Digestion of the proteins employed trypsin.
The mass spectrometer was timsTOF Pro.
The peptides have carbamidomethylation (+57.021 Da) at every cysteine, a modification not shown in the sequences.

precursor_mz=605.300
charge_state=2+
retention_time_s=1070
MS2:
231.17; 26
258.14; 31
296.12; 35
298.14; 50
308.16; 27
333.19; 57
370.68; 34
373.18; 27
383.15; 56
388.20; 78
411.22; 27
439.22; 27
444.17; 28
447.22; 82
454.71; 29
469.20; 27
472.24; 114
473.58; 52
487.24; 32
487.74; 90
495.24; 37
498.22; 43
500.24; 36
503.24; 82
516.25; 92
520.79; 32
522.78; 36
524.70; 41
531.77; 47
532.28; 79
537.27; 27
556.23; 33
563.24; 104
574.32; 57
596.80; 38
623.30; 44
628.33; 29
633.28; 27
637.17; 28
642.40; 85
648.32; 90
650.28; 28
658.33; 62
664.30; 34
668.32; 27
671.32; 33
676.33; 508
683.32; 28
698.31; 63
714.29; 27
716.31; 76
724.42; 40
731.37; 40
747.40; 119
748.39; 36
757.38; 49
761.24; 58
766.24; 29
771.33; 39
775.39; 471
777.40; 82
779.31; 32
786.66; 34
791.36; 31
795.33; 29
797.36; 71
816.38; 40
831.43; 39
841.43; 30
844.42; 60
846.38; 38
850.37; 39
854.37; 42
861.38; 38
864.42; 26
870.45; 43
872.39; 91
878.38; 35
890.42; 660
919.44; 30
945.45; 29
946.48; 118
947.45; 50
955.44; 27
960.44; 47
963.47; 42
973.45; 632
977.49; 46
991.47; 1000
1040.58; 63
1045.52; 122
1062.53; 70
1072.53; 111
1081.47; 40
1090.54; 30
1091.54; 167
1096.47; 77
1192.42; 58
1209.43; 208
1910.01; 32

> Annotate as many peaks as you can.
  1062.53 y10
  531.77 y10²⁺
  333.19 b3 +FKG
  563.24 b5 +DD
  676.33 b6 +I
  775.39 b7 +V
  388.20 b7²⁺
  890.42 b8 +D
  991.47 b9 +T
  1090.54 b10 +V
  1045.52 y10-NH3
  757.38 b7-H2O
  872.39 b8-H2O
  973.45 b9-H2O
  487.24 b9-H2O²⁺
  1072.53 b10-H2O
  747.40 a7
  963.47 a9
  596.80 prec-NH3²⁺

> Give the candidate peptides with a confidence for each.
1) FKGDDIVDTVT, probability 99%

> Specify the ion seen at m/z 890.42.
The m/z 890.42 peak is b8, meaning the first 8 residues (FKGDDIVD), charge 1+.